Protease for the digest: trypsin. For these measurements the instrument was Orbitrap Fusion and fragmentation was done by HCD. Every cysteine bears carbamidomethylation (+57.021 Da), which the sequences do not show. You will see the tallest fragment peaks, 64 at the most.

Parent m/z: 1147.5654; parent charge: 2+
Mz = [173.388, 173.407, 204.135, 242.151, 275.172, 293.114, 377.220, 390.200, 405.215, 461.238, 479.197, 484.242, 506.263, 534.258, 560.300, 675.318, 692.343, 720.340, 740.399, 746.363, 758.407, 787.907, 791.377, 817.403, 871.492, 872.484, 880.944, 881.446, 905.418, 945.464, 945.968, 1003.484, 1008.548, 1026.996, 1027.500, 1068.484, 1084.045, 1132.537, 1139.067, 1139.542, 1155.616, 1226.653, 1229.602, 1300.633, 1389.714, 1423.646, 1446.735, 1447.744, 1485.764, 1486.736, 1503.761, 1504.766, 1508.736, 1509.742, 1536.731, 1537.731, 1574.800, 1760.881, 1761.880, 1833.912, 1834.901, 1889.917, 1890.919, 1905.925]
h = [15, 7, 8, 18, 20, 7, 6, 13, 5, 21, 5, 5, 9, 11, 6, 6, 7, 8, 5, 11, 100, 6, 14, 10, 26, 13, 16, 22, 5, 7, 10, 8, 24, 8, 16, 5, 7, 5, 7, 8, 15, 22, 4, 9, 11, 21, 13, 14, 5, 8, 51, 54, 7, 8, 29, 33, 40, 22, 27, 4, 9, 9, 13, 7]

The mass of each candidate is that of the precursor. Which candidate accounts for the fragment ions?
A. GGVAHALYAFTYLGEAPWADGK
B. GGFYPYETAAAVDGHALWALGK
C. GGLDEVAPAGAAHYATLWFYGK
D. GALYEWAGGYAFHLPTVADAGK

Candidate D.

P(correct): 0.99
Matched peaks: 204.14 -> y2; 242.15 -> b3; 275.17 -> y3; 293.11 -> internal YE; 377.22 -> a4; 390.20 -> y4; 405.22 -> b4; 461.24 -> y5; 479.20 -> internal YEW; 484.24 -> internal PTVAD; 506.26 -> a5; 534.26 -> b5; 560.30 -> y6; 692.34 -> a6; 720.34 -> b6; 740.40 -> y8-H2O; 758.41 -> y8; 787.91 -> y16^2; 791.38 -> b7; 817.40 -> b15^2; 871.49 -> y9; 880.94 -> y17^2; 881.45 -> y17^2 13C; 905.42 -> b9; 945.46 -> y18^2; 945.97 -> y18^2 13C; 1008.55 -> y10; 1027.00 -> y19^2; 1027.50 -> y19^2 13C; 1068.48 -> b10; 1139.07 -> precursor-NH3^2; 1155.62 -> y11; 1226.65 -> y12; 1389.71 -> y13; 1423.65 -> b13; 1446.74 -> y14; 1447.74 -> y14 13C; 1485.76 -> y15-H2O; 1486.74 -> y15-NH3; 1503.76 -> y15; 1504.77 -> y15 13C; 1508.74 -> a14; 1509.74 -> a14 13C; 1536.73 -> b14; 1537.73 -> b14 13C; 1574.80 -> y16; 1760.88 -> y17; 1761.88 -> y17 13C; 1833.91 -> b17; 1834.90 -> b17 13C; 1889.92 -> y18; 1890.92 -> y18 13C